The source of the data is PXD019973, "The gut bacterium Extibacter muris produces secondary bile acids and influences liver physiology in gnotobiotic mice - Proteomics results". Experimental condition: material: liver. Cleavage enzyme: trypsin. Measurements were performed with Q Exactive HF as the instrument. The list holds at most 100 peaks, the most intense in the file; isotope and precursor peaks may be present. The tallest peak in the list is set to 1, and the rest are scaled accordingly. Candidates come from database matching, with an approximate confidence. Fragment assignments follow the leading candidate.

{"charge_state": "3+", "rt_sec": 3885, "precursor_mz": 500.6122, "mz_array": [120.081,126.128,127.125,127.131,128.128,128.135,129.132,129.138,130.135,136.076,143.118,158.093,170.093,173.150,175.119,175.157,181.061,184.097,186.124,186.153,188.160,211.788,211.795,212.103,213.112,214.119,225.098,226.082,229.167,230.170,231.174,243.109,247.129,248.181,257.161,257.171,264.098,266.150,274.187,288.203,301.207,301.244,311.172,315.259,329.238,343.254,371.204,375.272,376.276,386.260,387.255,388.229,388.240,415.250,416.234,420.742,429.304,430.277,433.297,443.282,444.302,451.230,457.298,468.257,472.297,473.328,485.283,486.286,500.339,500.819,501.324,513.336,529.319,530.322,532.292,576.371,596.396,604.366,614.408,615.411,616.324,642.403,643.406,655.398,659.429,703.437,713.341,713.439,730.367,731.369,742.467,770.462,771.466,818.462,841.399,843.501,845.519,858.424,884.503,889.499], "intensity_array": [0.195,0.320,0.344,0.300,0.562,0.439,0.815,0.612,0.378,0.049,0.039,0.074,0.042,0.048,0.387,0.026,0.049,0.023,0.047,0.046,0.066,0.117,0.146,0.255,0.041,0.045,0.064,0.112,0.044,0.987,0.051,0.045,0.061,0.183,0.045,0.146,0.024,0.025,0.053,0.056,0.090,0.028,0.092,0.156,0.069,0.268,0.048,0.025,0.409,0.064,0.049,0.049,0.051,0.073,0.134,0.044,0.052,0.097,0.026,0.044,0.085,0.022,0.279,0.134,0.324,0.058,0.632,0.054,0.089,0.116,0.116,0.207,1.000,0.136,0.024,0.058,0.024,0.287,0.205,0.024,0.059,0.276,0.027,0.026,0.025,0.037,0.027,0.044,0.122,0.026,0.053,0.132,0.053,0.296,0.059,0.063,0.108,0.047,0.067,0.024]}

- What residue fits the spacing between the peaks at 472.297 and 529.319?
  Measured gap 57.022 versus residue mass 57.021: a match to glycine (G).

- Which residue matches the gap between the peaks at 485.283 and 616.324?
  The residue matching the gap of 131.041 is methionine (M), residue mass 131.040.

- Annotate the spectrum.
  175.119 (y1 +R), 274.187 (y2 +V), 388.229 (y3 +N), 485.283 (y4 +P), 616.324 (y5 +M), 730.367 (y6 +N), 858.424 (y7 +Q), 343.254 (b1 +[TMT6plex]-I), 472.297 (b2 +E), 529.319 (b3 +G), 642.403 (b4 +I), 770.462 (b5 +Q), 884.503 (b6 +N), 158.093 (y1-NH3), 257.161 (y2-NH3), 371.204 (y3-NH3), 468.257 (y4-NH3), 713.341 (y6-NH3), 841.399 (y7-NH3), 315.259 (a1), 444.302 (a2), 614.408 (a4), 742.467 (a5), 311.172 (PNV internal), 230.170 (whole tag), 126.128 (tag reporter), 127.125 (tag reporter), 127.131 (tag reporter), 128.128 (tag reporter), 128.135 (tag reporter), 129.132 (tag reporter), 129.138 (tag reporter), 130.135 (tag reporter), 231.174 (whole tag 13C), 486.286 (y4 13C), 530.322 (b3 13C), 615.411 (a4 13C), 643.406 (b4 13C), 731.369 (y6 13C), 771.466 (b5 13C)

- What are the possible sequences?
  [TMT6plex]-IEGIQNMPNVR
Confidence: 0.99